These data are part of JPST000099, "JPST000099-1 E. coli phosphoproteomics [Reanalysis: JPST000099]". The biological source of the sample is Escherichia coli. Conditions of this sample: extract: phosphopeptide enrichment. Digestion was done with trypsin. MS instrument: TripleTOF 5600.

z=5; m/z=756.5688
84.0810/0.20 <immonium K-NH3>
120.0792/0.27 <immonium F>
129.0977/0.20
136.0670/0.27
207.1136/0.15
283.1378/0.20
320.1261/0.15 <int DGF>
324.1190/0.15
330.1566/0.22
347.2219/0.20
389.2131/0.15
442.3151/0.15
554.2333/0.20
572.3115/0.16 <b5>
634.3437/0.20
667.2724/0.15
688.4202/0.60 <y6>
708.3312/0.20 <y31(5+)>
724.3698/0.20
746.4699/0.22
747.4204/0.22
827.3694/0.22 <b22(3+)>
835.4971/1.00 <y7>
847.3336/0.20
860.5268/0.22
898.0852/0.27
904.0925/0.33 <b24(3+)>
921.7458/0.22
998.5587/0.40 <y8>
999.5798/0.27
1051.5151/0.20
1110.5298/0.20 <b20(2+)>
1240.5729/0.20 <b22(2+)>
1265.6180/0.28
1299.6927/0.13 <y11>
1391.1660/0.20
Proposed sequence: KINTDC[Carbamidomethyl]DKTDGFVITHGTDTMEETAYFLDLTVK
Match probability: 60%